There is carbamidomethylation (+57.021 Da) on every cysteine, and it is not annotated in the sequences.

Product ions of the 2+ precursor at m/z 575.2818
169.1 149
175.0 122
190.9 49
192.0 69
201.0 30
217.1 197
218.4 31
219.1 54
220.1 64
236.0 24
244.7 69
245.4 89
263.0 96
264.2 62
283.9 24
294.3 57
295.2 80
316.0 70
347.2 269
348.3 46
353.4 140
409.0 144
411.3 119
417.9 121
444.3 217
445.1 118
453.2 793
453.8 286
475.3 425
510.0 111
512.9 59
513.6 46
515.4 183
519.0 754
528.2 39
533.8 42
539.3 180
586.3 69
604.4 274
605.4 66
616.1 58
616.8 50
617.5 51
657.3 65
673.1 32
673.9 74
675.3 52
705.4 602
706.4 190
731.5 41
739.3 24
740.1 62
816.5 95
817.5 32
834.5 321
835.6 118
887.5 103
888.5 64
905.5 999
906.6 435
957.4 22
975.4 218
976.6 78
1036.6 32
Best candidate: LMAETEKGDR
Certainty: firm
Mods: none | Molecular formula: C46H80N14O18S | Intensity explained: 75% | Bonds covered: 8 of 9 | Source protein: DNA topoisomerase 4 subunit A (parC, Q45066) | Position in protein: 758-767 | Taxon: Bacillus subtilis | Measured neutral mass: 1148.549 Da
What each peak is: 175.0 is y1, 217.1 is a2, 245.4 is b2, 347.2 is y3, 353.4 is y6^2, 409.0 is y7-18^2, 417.9 is y7^2, 444.3 is y8-18^2, 445.1 is b4, 453.2 is y8^2, 475.3 is y4, 510.0 is y9-18^2, 519.0 is y9^2, 528.2 is b5-18, 586.3 is y5-18, 604.4 is y5, 605.4 is y5 13C, 657.3 is b6-18, 675.3 is b6, 705.4 is y6, 706.4 is y6 13C, 816.5 is y7-18, 834.5 is y7, 835.6 is y7 13C, 887.5 is y8-18, 905.5 is y8, 906.6 is y8 13C, 957.4 is b9-18, 975.4 is b9, 1036.6 is y9

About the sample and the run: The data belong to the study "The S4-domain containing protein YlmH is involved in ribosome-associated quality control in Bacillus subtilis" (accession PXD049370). The sample was prepared from Bacillus subtilis subsp. subtilis str. 168. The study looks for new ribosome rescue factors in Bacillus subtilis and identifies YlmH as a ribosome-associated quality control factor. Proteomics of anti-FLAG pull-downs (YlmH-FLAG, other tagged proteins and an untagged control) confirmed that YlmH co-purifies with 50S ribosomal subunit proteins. Recorded for this sample: strain: 168; material: cells; medium: LB; extract: anti-FLAG affinity pull-down, in-gel tryptic digest. The protease used was trypsin. Measurements were performed with Q Exactive Plus as the instrument. Fragment m/z values are accurate only to about 0.5.